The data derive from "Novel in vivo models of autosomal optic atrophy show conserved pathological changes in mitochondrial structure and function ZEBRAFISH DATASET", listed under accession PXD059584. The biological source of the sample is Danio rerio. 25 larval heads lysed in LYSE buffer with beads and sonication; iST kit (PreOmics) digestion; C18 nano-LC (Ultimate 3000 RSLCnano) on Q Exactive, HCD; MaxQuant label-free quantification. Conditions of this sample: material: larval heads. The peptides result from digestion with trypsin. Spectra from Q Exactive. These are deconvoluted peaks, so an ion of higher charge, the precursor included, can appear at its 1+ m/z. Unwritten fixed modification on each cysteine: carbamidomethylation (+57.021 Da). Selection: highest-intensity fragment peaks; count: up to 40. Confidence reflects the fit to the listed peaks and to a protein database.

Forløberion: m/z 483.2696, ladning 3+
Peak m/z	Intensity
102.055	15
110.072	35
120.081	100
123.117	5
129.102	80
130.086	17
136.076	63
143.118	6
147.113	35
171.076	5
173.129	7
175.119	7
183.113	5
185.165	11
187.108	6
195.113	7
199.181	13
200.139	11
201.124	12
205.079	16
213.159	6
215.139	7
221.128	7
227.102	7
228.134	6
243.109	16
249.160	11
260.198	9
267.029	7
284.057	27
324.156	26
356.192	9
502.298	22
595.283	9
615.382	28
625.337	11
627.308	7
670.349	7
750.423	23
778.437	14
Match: AKPPEFYINQIK
ID confidence: 0.99
Modified residues: none; Chemical formula: C69H106N16O18; Precursor mass error: -0.1 ppm; Intensity explained: 65%; Bonds covered: 6 of 11; Protein match: Collagen alpha-1(VI) chain (col6a1, A0AB32U3A8); Location: 49-60
Annotation:
120.081 → imm F
129.102 → y_1-H2O
136.076 → imm Y
147.113 → y_1
615.382 → y_5
324.156 → int PPE
502.298 → y_4
130.086 → y_1-NH3
243.109 → int NQ
102.055 → imm E
200.139 → b_2
260.198 → y_2
356.192 → int INQ
195.113 → int PP
670.349 → b_6
227.102 → int PE
228.134 → int IN
183.113 → b_2-NH3